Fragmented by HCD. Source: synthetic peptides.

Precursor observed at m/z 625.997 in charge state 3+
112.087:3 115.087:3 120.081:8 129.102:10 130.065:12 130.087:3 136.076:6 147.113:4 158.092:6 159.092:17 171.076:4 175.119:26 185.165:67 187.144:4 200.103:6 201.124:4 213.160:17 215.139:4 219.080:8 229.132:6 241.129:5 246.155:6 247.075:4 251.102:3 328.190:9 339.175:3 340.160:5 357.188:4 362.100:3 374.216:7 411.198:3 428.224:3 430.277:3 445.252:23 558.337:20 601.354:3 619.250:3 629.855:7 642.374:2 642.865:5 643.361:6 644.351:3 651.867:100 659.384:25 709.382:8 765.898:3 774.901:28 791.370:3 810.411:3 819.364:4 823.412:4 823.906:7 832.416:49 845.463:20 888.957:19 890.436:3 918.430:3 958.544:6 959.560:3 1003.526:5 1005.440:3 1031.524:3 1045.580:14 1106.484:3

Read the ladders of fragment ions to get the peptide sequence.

The uncharged mass of the precursor at m/z 625.997 (3+) is 1874.969 Da.

y series, C-terminal residue first, counted from water plus a proton (19.018):
y1 175.119: +156.101 = R
y2 246.155: +71.036 = A
y3 374.216: +128.061 = Q
y4 445.252: +71.036 = A
y5 558.337: +113.085 = L/I
y6 659.384: +101.047 = T
y7 845.463: +186.079 = W
y8 958.544: +113.081 = L/I
y9 1045.580: +87.036 = S
Remaining mass between the last y ion and MH+: 830.40 = an unresolved gap

b ladder (N-terminus first), start = proton (1.007):
b2 213.160: +212.153 = a gap consistent with L/I + V
b3 328.190: +115.030 = D
b(n) 918.430: +590.240 = an unresolved gap
b(n) 1031.524: +113.094 = L/I

Given the precursor mass, the b ion at 328.190 and the y ion at 1045.580 break bonds that are 503.21 apart: an unresolved gap

What the steps support is [gap 212.153]D[gap 503.21]SLWTLAQAR; they leave the rest open. L stands for leucine or isoleucine, which have the same mass.

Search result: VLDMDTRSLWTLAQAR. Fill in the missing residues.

VL weighs 212.152, for the gap of 212.153.
MDTR weighs 503.216, for the gap of 503.21.
Whole peptide: calculated 1874.967 Da, measured 1874.969.

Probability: 0.99
Ions assigned: 175.119 -> y1, 246.155 -> y2, 374.216 -> y3, 445.252 -> y4, 558.337 -> y5, 659.384 -> y6, 845.463 -> y7, 958.544 -> y8, 1045.580 -> y9, 651.867 -> y11^2, 709.382 -> y12^2, 774.901 -> y13^2, 832.416 -> y14^2, 888.957 -> y15^2, 213.160 -> b2, 328.190 -> b3, 918.430 -> b8, 1031.524 -> b9, 158.092 -> y1-NH3, 229.132 -> y2-NH3, 357.188 -> y3-NH3, 428.224 -> y4-NH3, 642.865 -> y11-H2O^2, 643.361 -> y11-NH3^2, 765.898 -> y13-H2O^2, 823.412 -> y14-H2O^2, 823.906 -> y14-NH3^2, 185.165 -> a2, 890.436 -> a8, 1003.526 -> a9, 187.144 -> internal TL-CO, 200.103 -> internal AQ, 201.124 -> internal SL, 215.139 -> internal TL, 219.080 -> internal DM-CO, 247.075 -> internal DM, 362.100 -> internal DMD, 112.087 -> R-NH3 immonium, 159.092 -> W immonium